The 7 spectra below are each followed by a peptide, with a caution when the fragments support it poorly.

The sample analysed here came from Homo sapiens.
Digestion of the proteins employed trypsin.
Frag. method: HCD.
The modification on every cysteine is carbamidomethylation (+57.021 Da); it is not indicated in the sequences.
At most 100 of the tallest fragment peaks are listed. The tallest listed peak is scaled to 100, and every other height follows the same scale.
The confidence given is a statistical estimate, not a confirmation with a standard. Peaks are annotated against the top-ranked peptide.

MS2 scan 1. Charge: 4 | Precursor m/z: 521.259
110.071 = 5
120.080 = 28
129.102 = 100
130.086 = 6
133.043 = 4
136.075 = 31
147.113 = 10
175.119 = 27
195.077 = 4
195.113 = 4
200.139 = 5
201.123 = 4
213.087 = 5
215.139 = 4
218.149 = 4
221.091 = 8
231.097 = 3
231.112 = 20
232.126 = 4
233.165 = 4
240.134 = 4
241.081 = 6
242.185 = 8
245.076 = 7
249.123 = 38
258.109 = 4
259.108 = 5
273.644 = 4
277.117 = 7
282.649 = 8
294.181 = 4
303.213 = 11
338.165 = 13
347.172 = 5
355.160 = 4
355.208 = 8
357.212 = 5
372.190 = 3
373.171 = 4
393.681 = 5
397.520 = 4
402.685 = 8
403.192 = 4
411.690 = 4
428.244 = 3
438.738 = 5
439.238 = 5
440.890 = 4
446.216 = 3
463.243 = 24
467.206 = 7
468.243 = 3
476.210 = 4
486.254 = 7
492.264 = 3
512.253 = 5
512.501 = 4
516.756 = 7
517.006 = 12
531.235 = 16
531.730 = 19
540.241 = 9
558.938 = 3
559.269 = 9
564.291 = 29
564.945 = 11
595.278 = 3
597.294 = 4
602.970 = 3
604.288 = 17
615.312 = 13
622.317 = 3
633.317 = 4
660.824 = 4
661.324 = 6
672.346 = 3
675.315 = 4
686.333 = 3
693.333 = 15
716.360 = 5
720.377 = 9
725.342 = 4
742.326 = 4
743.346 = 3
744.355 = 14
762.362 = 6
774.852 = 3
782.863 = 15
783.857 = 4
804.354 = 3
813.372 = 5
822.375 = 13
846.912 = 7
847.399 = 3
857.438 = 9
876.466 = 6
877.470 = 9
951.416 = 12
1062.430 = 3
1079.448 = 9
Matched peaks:
- 120.08: imm(F)
- 133.04: imm(C(cam))
- 175.12: y1
- 213.09: internal ET-H2O
- 231.10: internal ET
- 232.13: y3++
- 242.19: internal LK
- 245.08: internal DE
- 249.12: a2
- 258.11: internal QE
- 259.11: b2-H2O
- 273.64: y4-H2O++
- 277.12: b2
- 282.65: y4++
- 303.21: y2
- 338.17: y5-H2O++
- 347.17: y5++
- 357.21: internal LKD
- 372.19: b3-H2O
- 373.17: b6-NH3++
- 402.69: y6-H2O++
- 403.19: y9+++
- 411.69: y6++
- 440.89: y10+++
- 446.22: y3-NH3
- 463.24: y3
- 467.21: y7-H2O++
- 476.21: y7++
- 486.25: internal LKDE
- 516.76: precursor-H2O++++
- 517.01: precursor-NH3++++
- 531.24: y8-H2O++
- 531.73: y8-NH3++
- 540.24: y8++
- 564.29: y4
- 564.95: y13+++
- 595.28: y9-H2O++
- 604.29: y9++
- 615.31: b5-H2O
- 622.32: b10-NH3++
- 633.32: b5
- 660.82: y10++
- 675.32: y5-H2O
- 693.33: y5
- 744.36: b6-H2O
- 762.36: b6
- 782.86: y12++
- 822.38: y6
- 846.91: y13++
- 857.44: b7-H2O
- 951.42: y7
Candidate sequences: {"EFLKDEIKQEEETCKR": 0.99}
Backbone bonds with an ion: 14 of 15; Observed mass: 2081.007 Da; Stretches of unproven order: E1-F2

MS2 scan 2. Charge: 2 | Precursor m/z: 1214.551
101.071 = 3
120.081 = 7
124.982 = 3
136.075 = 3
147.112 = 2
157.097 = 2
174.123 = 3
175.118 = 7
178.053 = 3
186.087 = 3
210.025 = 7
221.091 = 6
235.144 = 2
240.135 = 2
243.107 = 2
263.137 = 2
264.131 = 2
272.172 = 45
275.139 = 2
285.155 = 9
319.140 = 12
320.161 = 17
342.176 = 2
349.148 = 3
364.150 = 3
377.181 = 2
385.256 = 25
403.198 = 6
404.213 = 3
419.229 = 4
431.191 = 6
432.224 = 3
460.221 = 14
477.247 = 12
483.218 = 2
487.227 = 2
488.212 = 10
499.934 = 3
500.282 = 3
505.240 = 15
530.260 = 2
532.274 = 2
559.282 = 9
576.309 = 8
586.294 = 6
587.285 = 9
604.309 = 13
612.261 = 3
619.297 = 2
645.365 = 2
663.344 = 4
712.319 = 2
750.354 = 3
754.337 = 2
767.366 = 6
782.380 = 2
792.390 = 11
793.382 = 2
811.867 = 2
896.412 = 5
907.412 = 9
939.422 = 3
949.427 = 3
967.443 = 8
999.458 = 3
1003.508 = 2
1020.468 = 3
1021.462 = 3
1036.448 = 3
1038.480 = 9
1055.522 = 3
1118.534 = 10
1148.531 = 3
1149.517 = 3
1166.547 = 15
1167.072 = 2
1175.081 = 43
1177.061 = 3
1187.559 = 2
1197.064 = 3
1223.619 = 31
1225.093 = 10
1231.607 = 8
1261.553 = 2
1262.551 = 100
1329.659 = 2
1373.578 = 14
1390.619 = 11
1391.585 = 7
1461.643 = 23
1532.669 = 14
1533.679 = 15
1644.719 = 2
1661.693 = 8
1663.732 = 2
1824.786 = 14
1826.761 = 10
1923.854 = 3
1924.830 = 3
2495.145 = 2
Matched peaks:
- 101.07: imm(Q)
- 136.08: imm(Y)
- 157.10: b2
- 175.12: y1
- 186.09: internal GQ
- 221.09: internal GY
- 235.14: internal YV-CO
- 243.11: internal GQG
- 263.14: internal YV
- 272.17: y2
- 285.16: b3
- 320.16: internal GYV
- 342.18: b4
- 349.15: internal QGY
- 364.15: internal YEA
- 385.26: y3
- 477.25: a5
- 487.23: b5-H2O
- 488.21: b5-NH3
- 500.28: y4
- 505.24: b5
- 576.31: a6
- 586.29: b6-H2O
- 587.29: b6-NH3
- 604.31: b6
- 663.34: y5
- 750.35: b7-NH3
- 767.37: b7
- 792.39: y6
- 896.41: b8
- 907.41: y7
- 949.43: b9-H2O
- 967.44: b9
- 1020.47: b10-H2O
- 1021.46: b10-NH3
- 1036.45: y8
- 1038.48: b10
- 1148.53: b11-H2O
- 1149.52: b11-NH3
- 1166.55: b11
- 1262.55: y10
- 1373.58: y11-NH3
- 1390.62: y11
- 1461.64: y12
- 1532.67: y13
- 1533.68: y13 isotope
- 1644.72: y14-NH3
- 1824.79: y15
- 1923.85: y16
Candidate sequences: {"VGQGYVYEAAQPEQ[Deamidated]DEYDIPR": 0.99}
Backbone bonds with an ion: 18 of 20; Observed mass: 2427.087 Da; Stretches of unproven order: V1-G2, P12-E13

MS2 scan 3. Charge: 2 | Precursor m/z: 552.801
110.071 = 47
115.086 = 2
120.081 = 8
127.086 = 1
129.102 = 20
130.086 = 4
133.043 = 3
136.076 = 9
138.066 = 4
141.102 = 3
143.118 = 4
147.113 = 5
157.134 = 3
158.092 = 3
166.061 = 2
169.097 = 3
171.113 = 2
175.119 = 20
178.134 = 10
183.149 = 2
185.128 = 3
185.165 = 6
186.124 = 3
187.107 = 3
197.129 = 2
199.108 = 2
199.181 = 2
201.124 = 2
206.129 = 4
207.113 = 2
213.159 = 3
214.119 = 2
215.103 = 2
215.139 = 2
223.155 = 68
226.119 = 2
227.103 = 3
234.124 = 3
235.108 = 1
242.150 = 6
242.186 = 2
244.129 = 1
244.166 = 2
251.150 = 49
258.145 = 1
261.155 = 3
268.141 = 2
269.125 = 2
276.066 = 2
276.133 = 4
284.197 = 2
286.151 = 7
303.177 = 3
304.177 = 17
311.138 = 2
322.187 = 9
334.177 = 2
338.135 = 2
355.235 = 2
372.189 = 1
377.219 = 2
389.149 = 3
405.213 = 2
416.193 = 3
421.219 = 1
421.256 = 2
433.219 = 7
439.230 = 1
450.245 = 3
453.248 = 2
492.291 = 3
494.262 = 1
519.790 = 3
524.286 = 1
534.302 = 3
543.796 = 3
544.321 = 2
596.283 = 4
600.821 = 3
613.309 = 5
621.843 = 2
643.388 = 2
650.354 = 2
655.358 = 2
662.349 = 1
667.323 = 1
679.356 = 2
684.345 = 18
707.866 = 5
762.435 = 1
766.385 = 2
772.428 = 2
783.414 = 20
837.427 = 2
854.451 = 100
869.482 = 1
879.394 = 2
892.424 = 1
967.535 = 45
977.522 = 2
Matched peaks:
- 110.07: imm(H)
- 120.08: imm(F)
- 136.08: imm(Y)
- 143.12: internal AV-CO
- 157.13: internal LA-CO
- 158.09: y1-NH3
- 171.11: internal AV
- 175.12: y1
- 185.13: internal LA
- 207.11: internal AY-CO
- 223.16: a2
- 235.11: internal AY
- 242.15: internal AVA
- 251.15: b2
- 276.13: internal FQ
- 284.20: internal LAV
- 286.15: y2-NH3
- 303.18: y2
- 304.18: b3-H2O
- 311.14: internal YF
- 322.19: b3
- 334.18: internal VAY
- 355.24: internal LAVA
- 405.21: internal AVAY
- 421.26: b4
- 433.22: y3-NH3
- 450.25: y3
- 492.29: b5
- 543.80: precursor-H2O++
- 596.28: y4-NH3
- 613.31: y4
- 655.36: b6
- 667.32: y5-NH3
- 684.35: y5
- 766.39: y6-NH3
- 783.41: y6
- 837.43: y7-NH3
- 854.45: y7
- 967.54: y8
Candidate sequences: {"HLAVAYFQR": 0.99}
Backbone bonds with an ion: 8 of 8; Observed mass: 1103.587 Da; Stretches of unproven order: none

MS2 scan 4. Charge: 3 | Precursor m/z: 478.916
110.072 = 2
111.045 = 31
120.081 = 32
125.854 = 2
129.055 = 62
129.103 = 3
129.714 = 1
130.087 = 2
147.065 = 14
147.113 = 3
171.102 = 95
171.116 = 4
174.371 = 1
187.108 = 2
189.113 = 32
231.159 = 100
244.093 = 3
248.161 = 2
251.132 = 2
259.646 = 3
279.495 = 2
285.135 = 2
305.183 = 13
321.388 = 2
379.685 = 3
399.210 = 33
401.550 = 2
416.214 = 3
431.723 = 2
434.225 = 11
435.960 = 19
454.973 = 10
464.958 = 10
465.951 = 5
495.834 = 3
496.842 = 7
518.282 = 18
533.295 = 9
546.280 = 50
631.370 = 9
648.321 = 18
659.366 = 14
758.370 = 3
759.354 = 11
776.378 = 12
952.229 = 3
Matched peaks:
- 120.08: imm(F)
- 129.10: y1-H2O
- 130.09: y1-NH3
- 147.11: y1
- 248.16: y2
- 305.18: y3
- 379.69: y7-H2O++
- 399.21: b3
- 416.21: y4-H2O
- 434.23: y4
- 518.28: a4
- 533.30: y5
- 546.28: b4
- 631.37: a5
- 648.32: y6
- 659.37: b5
- 758.37: y7-H2O
- 759.35: y7-NH3
- 776.38: y7
Candidate sequences: {"RQNFLQN[Deamidated]VEGTK": 0.98}
Backbone bonds with an ion: 9 of 11; Observed mass: 1433.726 Da; Stretches of unproven order: R1-N3

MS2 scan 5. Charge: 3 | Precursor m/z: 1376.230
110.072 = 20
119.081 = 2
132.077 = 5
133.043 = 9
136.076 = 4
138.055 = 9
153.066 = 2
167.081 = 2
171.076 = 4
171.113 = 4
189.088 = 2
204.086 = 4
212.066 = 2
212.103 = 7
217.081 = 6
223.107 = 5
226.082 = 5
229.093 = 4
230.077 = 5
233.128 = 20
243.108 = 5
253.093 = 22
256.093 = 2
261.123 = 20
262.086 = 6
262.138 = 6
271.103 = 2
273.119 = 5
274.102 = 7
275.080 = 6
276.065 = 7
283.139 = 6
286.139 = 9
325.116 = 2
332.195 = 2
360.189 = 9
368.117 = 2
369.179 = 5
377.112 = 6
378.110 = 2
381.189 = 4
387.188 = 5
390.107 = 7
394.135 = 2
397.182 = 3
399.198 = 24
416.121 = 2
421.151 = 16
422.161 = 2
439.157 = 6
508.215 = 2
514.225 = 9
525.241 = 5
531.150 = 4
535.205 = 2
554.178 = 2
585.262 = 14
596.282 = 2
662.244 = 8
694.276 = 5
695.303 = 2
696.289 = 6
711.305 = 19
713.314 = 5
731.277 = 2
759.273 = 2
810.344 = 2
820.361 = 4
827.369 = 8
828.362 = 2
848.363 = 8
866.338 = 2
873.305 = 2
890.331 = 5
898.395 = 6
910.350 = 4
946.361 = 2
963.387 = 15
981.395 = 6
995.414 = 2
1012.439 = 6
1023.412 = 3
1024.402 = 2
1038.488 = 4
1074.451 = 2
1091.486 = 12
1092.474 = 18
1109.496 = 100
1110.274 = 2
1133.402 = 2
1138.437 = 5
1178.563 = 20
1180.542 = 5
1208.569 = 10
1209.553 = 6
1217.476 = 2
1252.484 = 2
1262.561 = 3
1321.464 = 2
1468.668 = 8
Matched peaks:
- 110.07: imm(H)
- 133.04: imm(C(cam))
- 136.08: imm(Y)
- 171.11: b2
- 189.09: internal DT-CO
- 212.10: internal PN
- 217.08: internal DT
- 229.09: internal NN
- 230.08: internal DN
- 233.13: internal PY-CO
- 243.11: internal NQ
- 253.09: internal DH
- 256.09: internal GDT-H2O
- 261.12: internal PY
- 262.09: internal TC
- 262.14: y2
- 274.10: internal GDT
- 275.08: internal NC
- 276.07: internal CD
- 283.14: internal PNA
- 286.14: b3
- 360.19: internal PYV
- 368.12: internal DHD
- 369.18: b4-H2O
- 377.11: internal DTC
- 381.19: y3-H2O
- 387.19: b4
- 390.11: internal CDN
- 397.18: internal PNAN
- 399.20: y3
- 421.15: internal CPY
- 439.16: internal EDGH
- 514.23: y4
- 525.24: internal PNANQ
- 585.26: y5
- 596.28: y11-NH3++
- 662.24: b6
- 695.30: y6-H2O
- 696.29: y6-NH3
- 713.31: y6
- 759.27: b7-NH3
- 810.34: y7-NH3
- 827.37: y7
- 873.31: b8-NH3
- 890.33: b8
- 898.40: y8
- 995.41: y9-NH3
- 1012.44: y9
- 1091.49: y10-H2O
- 1092.47: y10-NH3
- 1109.50: y10
- 1133.40: b10
- 1208.57: y11
- 1468.67: y13
Candidate sequences: {"IGDTCDNNQDIDEDGHQNNLDNCPYVPNANQADHDK picked at isotope +1": 0.55, "IGDTCDNNQDIDEDGHQN[Deamidated]NLDNCPYVPNANQADHDK": 0.10, "IGDTCDNNQDIDEDGHQNN[Deamidated]LDNCPYVPNANQADHDK": 0.10, "IGDTCDNNQDIDEDGHQNNLDN[Deamidated]CPYVPNANQADHDK": 0.10, "something else": 0.15}
Observed mass: 4125.668 Da (M+1 peak)

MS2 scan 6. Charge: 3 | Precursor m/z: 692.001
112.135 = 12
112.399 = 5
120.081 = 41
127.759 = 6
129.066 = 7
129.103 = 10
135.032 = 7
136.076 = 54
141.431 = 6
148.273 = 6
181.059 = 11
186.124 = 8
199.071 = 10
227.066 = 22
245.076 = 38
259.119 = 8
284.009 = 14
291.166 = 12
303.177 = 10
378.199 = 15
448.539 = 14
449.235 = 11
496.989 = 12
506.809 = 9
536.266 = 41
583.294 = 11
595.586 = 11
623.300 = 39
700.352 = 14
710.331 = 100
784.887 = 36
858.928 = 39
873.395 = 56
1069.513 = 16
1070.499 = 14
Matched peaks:
- 120.08: imm(F)
- 129.10: y1-H2O
- 136.08: imm(Y)
- 186.12: y2-H2O
- 227.07: b2-H2O
- 245.08: b2
- 291.17: y3
- 378.20: y4
- 449.24: y5
- 536.27: y6
- 623.30: y7
- 710.33: y8
- 784.89: y16++
- 873.40: y9
- 1069.51: b10-H2O
- 1070.50: b10-NH3
Candidate sequences: {"EDLFGRPSQGLYSSSASSGK picked at isotope +1": 0.90}
Backbone bonds with an ion: 9 of 19; Observed mass: 2072.981 Da (M+1 peak); Stretches of unproven order: E1-D2, L3-F4, G5-L11, S18-K20

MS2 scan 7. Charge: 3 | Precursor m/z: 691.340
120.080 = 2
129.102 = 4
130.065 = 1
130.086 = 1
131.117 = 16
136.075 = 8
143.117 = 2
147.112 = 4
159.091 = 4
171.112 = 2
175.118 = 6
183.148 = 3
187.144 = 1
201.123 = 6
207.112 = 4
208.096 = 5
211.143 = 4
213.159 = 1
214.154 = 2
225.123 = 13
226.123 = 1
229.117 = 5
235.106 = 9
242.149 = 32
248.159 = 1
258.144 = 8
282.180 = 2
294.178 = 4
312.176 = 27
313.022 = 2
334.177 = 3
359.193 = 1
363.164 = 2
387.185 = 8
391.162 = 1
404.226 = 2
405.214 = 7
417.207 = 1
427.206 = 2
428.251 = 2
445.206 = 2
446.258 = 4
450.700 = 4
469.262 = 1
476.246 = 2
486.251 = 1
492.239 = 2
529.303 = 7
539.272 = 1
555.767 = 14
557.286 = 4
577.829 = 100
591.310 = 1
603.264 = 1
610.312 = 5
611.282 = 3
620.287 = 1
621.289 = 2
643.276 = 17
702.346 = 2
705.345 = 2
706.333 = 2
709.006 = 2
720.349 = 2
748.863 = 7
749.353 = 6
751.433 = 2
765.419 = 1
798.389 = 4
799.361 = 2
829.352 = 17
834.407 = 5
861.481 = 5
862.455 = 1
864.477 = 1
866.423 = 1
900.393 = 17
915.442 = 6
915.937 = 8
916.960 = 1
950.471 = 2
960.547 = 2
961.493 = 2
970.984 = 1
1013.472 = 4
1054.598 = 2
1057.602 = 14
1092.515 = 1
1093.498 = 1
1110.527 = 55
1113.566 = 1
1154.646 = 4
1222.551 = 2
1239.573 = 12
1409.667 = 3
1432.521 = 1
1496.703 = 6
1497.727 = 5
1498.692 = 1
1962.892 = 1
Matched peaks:
- 136.08: imm(Y)
- 143.12: internal AV-CO
- 159.09: imm(W)
- 171.11: internal AV
- 175.12: y1
- 183.15: internal PL-CO
- 207.11: internal YA-CO
- 211.14: internal PL
- 214.15: a2
- 225.12: b2-NH3
- 226.12: b2-NH3 isotope
- 235.11: internal YA
- 242.15: b2
- 258.14: internal AVS
- 282.18: internal PLA
- 312.18: y2
- 334.18: internal YAV
- 363.16: internal QYA
- 387.19: internal SGLE
- 405.21: b3
- 427.21: y3
- 450.70: y7++
- 476.25: b4
- 555.77: y9++
- 611.28: y10-H2O++
- 620.29: y10++
- 643.28: y5
- 702.35: b7-NH3
- 705.35: y12++
- 748.86: y13++
- 798.39: y14++
- 829.35: y6
- 900.39: y7
- 915.44: y16++
- 915.94: y16++ isotope
- 961.49: b9
- 1013.47: y8
- 1092.52: y9-H2O
- 1093.50: y9-NH3
- 1110.53: y9
- 1222.55: y10-NH3
- 1239.57: y10
- 1409.67: y12
- 1496.70: y13
Candidate sequences: {"LQYAVSGLEPLAWSEDHR picked at isotope +1": 0.90}
Backbone bonds with an ion: 14 of 17; Observed mass: 2070.998 Da (M+1 peak); Stretches of unproven order: L1-Q2, G7-L8, S14-E15